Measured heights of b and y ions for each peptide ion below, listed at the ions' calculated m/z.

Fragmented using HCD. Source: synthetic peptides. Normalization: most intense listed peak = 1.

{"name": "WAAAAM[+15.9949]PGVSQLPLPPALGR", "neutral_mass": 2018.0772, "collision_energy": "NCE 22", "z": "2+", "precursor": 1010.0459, "m_z": [232.1404, 329.1608, 345.2245, 400.1979, 471.2350, 513.3143, 610.3671, 618.2704, 701.4142, 774.9319, 810.4505, 820.5040, 845.9691, 871.4131, 881.4876, 933.5880, 958.4451, 1061.6466, 1086.5037, 1148.6786, 1199.5878, 1247.7471, 1304.7686, 1401.8213, 1409.7246, 1548.8567, 1619.8938, 1787.9513, 1844.9728], "h": [0.130, 0.032, 0.056, 0.070, 0.072, 0.017, 0.801, 0.531, 0.097, 0.135, 0.098, 0.518, 0.094, 0.176, 0.249, 0.107, 0.025, 0.065, 0.096, 0.334, 0.306, 0.021, 0.046, 1.000, 0.443, 0.120, 0.091, 0.089, 0.026], "assignment": ["y2", "b3", "y3", "b4", "b5", "y5", "y6", "b6", "y14^2", "y15^2", "y16^2", "y8", "y17^2", "b9", "y18^2", "y9", "b10", "y10", "b11", "y11", "b12", "y12", "y13", "y14", "b14", "y15", "y16", "b18", "b19"]}

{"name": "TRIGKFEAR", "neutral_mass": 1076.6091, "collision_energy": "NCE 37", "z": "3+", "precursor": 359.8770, "m_z": [175.1190, 186.1237, 246.1561, 258.1561, 261.6372, 325.6847, 352.2161, 371.2401, 375.1987, 428.2616, 488.7880, 522.2671, 556.3566, 650.3621, 707.3835], "h": [1.000, 0.296, 0.749, 0.553, 0.023, 0.008, 0.057, 0.064, 0.924, 0.307, 0.008, 0.620, 0.320, 0.023, 0.047], "assignment": ["y1", "b3^2", "y2", "b2", "y4^2", "y5^2", "b6^2", "b3", "y3", "b4", "y8^2", "y4", "b5", "y5", "y6"]}

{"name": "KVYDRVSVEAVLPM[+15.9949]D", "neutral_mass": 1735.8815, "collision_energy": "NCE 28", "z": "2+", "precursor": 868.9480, "m_z": [281.0802, 378.1329, 491.2170, 506.2609, 538.7904, 574.3090, 623.8431, 661.3225, 662.3621, 680.3852, 802.4293, 947.5309, 1147.6106, 1246.6790, 1359.7631], "h": [0.065, 1.000, 0.146, 0.011, 0.013, 0.065, 0.093, 0.008, 0.007, 0.075, 0.029, 0.017, 0.032, 0.103, 0.357], "assignment": ["y2", "y3", "y4", "b4", "b9^2", "b10^2", "b11^2", "y6", "b5", "b12^2", "b14^2", "b8", "b10", "b11", "b12"]}

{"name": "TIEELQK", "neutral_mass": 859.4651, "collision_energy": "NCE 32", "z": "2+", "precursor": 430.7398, "m_z": [147.1128, 215.1390, 259.1526, 275.1714, 344.1816, 380.2160, 388.2554, 473.2242, 517.2980, 646.3406, 759.4247], "h": [0.093, 0.235, 0.006, 0.175, 0.028, 0.019, 0.219, 0.014, 0.151, 1.000, 0.100], "assignment": ["y1", "b2", "y4^2", "y2", "b3", "y6^2", "y3", "b4", "y4", "y5", "y6"]}

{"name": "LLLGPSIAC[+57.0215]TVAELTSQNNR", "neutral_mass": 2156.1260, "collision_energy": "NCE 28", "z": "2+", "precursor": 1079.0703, "m_z": [227.1754, 403.2048, 618.2954, 694.4498, 719.3431, 832.4272, 880.9334, 909.4442, 961.4697, 965.9862, 1032.5068, 1131.5753, 1232.6229, 1392.6536, 1463.6907, 1760.8596, 1817.8810], "h": [0.311, 0.109, 0.257, 0.144, 0.376, 0.303, 0.497, 0.687, 0.265, 0.692, 0.507, 0.216, 0.296, 0.478, 1.000, 0.202, 0.157], "assignment": ["b2", "y3", "y5", "b7", "y6", "y7", "y16^2", "y17^2", "y8", "y18^2", "y9", "y10", "y11", "y12", "y13", "y16", "y17"]}

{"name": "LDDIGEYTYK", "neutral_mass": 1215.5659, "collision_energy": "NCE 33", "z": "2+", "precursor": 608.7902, "m_z": [147.1128, 229.1183, 310.1761, 344.1452, 411.2238, 457.2293, 514.2507, 574.2871, 643.2933, 703.3297, 760.3512, 806.3567, 873.4352, 988.4622, 1103.4891], "h": [0.102, 0.468, 0.229, 0.963, 0.338, 0.011, 0.008, 0.235, 0.009, 0.081, 1.000, 0.005, 0.259, 0.494, 0.399], "assignment": ["y1", "b2", "y2", "b3", "y3", "b4", "b5", "y4", "b6", "y5", "y6", "b7", "y7", "y8", "y9"]}

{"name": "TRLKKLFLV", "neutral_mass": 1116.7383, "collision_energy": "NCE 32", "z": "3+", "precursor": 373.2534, "m_z": [118.0863, 231.1703, 258.1561, 314.2187, 370.7607, 430.8020, 444.2949, 499.3351, 500.8369, 619.4178, 627.4301, 740.5141, 860.5968, 887.5825], "h": [1.000, 0.070, 0.145, 0.233, 0.238, 0.390, 0.612, 0.322, 0.324, 0.034, 0.362, 0.306, 0.034, 0.135], "assignment": ["y1", "y2", "b2", "b5^2", "b6^2", "y7^2", "b7^2", "b4", "b8^2", "y5", "b5", "b6", "y7", "b7"]}

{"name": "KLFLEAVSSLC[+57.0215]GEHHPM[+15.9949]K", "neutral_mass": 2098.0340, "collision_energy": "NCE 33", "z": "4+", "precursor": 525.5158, "m_z": [147.1128, 242.1863, 294.1482, 316.1943, 389.2547, 391.2010, 433.5254, 502.3388, 506.2104, 528.2599, 544.8212, 562.7524, 606.2684, 624.8365, 631.3813, 649.7844, 657.6536, 665.3188, 699.3187, 702.4185, 734.8372, 801.4869, 851.3829, 1011.4135], "h": [0.337, 0.049, 0.059, 0.035, 0.093, 0.435, 0.040, 0.206, 0.390, 0.106, 0.048, 0.292, 0.336, 0.051, 0.360, 1.000, 0.045, 0.133, 0.159, 0.943, 0.079, 0.151, 0.135, 0.127], "assignment": ["y1", "b2", "y2", "b5^2", "b3", "y3", "y11^3", "b4", "y8^2", "y4", "b10^2", "y9^2", "y10^2", "b11^2", "b5", "y11^2", "y17^3", "y5", "y12^2", "b6", "y13^2", "b7", "y7", "y8"]}

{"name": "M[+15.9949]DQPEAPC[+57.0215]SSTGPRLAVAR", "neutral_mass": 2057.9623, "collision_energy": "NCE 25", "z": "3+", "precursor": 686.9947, "m_z": [175.1190, 263.0696, 391.1282, 420.2641, 470.7880, 488.1810, 557.8200, 617.2236, 637.8353, 686.3617, 688.2607, 721.8802, 786.4016, 834.9279, 898.9572, 956.4707], "h": [0.007, 0.059, 0.186, 0.005, 0.002, 0.002, 0.009, 0.011, 0.007, 0.319, 0.022, 0.115, 0.041, 1.000, 0.042, 0.028], "assignment": ["y1", "b2", "b3", "y8^2", "y9^2", "b4", "y11^2", "b5", "y12^2", "y13^2", "b6", "y14^2", "y15^2", "y16^2", "y17^2", "y18^2"]}

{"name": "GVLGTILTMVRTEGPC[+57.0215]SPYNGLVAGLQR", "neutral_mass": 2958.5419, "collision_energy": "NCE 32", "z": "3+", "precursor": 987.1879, "m_z": [157.0972, 175.1190, 270.1812, 303.1775, 327.2027, 416.2616, 428.2504, 473.2831, 541.3344, 544.3202, 594.3302, 643.3886, 756.4727, 766.3879, 813.4941, 927.5370, 987.9943, 1037.5286, 1090.6003, 1103.0488, 1187.6531, 1210.1146, 1266.6567, 1274.6852, 1371.7665, 1428.7880, 1588.7900], "h": [0.568, 1.000, 0.653, 0.232, 0.347, 0.082, 0.557, 0.562, 0.287, 0.849, 0.192, 0.603, 0.170, 0.166, 0.755, 0.606, 0.483, 0.208, 0.226, 0.129, 0.843, 0.542, 0.161, 0.276, 0.124, 0.134, 0.161], "assignment": ["b2", "y1", "b3", "y2", "b4", "y3", "b5", "y4", "b6", "y5", "y11^2", "y6", "y7", "y14^2", "y8", "y9", "y18^2", "y19^2", "y10", "y20^2", "y11", "y22^2", "y23^2", "y12", "b13", "b14", "y15"]}

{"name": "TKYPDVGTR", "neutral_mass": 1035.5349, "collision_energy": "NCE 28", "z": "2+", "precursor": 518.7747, "m_z": [175.1190, 230.1499, 333.1881, 393.2133, 404.2034, 432.2565, 468.2509, 605.2930, 644.3362, 807.3995], "h": [0.040, 0.593, 0.044, 0.387, 0.127, 0.141, 0.121, 0.055, 1.000, 0.922], "assignment": ["y1", "b2", "y3", "b3", "y7^2", "y4", "y8^2", "b5", "y6", "y7"]}

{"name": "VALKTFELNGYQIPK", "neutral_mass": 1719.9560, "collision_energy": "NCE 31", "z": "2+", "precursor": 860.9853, "m_z": [147.1128, 171.1128, 244.1656, 284.1969, 357.2496, 412.2918, 485.3082, 513.3395, 537.3031, 618.8348, 648.3715, 660.4079, 682.8641, 705.3930, 719.3904, 739.4061, 775.9325, 789.4505, 811.4510, 819.4359, 902.5346, 932.5200, 1016.5775, 1061.5626, 1073.5990, 1208.6310, 1236.6624, 1309.6787, 1364.7208, 1437.7737, 1477.8049, 1550.8577], "h": [0.104, 0.208, 1.000, 0.091, 0.102, 0.097, 0.040, 0.157, 0.050, 0.028, 0.041, 0.060, 0.015, 0.071, 0.136, 0.014, 0.082, 0.074, 0.052, 0.114, 0.070, 0.107, 0.035, 0.131, 0.055, 0.216, 0.055, 0.348, 0.087, 0.046, 0.090, 0.021], "assignment": ["y1", "b2", "y2", "b3", "y3", "b4", "y4", "b5", "b10^2", "b11^2", "y5", "b6", "b12^2", "y6", "y12^2", "b13^2", "y13^2", "b7", "y14^2", "y7", "b8", "y8", "b9", "y9", "b10", "y10", "b11", "y11", "b12", "y12", "b13", "y13"]}